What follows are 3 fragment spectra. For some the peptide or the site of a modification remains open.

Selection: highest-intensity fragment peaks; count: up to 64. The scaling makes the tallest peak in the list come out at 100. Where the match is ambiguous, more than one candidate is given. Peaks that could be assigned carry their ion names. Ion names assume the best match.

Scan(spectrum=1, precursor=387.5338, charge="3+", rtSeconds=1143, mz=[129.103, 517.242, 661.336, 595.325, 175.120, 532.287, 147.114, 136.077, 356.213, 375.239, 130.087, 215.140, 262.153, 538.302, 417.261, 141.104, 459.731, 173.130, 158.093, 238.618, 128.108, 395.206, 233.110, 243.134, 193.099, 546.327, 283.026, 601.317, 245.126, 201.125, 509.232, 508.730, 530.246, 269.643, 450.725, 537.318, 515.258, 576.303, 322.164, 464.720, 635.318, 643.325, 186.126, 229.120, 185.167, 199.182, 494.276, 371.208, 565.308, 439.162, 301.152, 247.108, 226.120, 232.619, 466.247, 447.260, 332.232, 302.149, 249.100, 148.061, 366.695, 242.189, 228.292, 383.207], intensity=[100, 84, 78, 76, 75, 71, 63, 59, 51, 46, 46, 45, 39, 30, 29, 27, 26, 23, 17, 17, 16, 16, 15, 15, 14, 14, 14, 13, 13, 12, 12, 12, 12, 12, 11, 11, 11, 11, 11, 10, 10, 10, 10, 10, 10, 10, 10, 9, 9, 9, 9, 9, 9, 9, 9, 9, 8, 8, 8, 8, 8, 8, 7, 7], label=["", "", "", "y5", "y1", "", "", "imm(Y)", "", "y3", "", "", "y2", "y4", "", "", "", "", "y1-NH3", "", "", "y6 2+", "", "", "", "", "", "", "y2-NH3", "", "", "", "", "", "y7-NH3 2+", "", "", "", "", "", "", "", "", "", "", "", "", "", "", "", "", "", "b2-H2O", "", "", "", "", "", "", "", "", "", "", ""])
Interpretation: KDQH[Carbamidomethyl]GYISR
Estimated confidence: low, 60%
Could also be: K[Carbamidomethyl]DQHGYISR (very low, 20%); KD[Carbamidomethyl]QHGYISR (very low, 10%)
From protein: Heat shock protein hsp 19.9 (Hsp19.9, Q5R1P7)

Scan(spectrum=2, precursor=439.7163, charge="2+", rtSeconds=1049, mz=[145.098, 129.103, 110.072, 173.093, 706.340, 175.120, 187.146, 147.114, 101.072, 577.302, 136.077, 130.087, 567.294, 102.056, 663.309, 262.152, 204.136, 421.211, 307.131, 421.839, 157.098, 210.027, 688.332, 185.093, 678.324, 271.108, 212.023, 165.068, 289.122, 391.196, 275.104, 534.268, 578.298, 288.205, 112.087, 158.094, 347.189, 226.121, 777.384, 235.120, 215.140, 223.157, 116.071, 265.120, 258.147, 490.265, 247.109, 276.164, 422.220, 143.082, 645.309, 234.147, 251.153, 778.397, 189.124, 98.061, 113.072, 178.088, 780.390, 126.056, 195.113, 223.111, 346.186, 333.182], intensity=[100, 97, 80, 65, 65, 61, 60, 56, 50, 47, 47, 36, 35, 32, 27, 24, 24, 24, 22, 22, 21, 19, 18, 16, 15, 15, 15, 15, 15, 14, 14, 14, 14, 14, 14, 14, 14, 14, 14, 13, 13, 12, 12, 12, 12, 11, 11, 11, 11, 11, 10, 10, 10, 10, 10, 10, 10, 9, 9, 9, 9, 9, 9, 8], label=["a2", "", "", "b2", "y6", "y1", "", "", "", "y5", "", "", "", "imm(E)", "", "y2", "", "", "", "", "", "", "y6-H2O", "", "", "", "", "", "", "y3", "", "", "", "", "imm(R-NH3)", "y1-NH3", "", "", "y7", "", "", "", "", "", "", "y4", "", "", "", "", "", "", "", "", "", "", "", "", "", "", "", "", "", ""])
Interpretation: TAESVESR
Estimated confidence: high, 99%
Formula: C34H59N11O16; Theoretical neutral mass: 877.4141 Da; Precursor mass error: +4.5 ppm; From protein: Heat shock protein hsp 19.9 (Hsp19.9, Q5R1P7)

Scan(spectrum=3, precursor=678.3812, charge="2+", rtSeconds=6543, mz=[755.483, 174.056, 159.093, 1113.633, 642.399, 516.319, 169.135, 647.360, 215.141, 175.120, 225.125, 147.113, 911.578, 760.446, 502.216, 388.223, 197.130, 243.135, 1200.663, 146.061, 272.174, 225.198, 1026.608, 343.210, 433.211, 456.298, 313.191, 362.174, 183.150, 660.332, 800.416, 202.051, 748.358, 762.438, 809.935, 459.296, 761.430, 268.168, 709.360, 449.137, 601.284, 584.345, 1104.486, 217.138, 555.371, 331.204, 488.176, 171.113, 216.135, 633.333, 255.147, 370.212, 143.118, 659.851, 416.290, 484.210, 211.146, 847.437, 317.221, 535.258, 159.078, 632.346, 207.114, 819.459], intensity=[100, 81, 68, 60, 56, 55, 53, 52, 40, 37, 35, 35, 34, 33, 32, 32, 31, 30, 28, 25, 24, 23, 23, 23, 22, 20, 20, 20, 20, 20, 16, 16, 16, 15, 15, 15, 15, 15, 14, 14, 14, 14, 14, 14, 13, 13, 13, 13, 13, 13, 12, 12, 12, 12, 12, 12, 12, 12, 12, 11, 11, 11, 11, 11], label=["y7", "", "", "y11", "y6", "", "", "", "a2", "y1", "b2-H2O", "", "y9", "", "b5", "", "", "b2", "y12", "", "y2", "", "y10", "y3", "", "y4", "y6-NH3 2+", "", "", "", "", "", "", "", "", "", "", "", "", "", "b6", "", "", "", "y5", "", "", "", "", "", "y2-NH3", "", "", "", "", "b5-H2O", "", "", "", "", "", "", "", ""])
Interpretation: [Acetyl]-LSSDGVLSVIAPR
Estimated confidence: fairly high, 85%
Formula: C59H102N16O20; Theoretical neutral mass: 1354.7456 Da; Precursor mass error: +1.6 ppm; From protein: Heat shock protein hsp 19.9 (Hsp19.9, Q5R1P7)

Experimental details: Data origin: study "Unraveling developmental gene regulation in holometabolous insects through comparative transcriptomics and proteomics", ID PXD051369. Source species: Bombyx mori. The sample: material: whole animal; time: egg, freshly laid (white); stage: egg. Proteolytic enzyme: trypsin. Acquisition details: instrument Orbitrap Exploris 480, fragmentation HCD.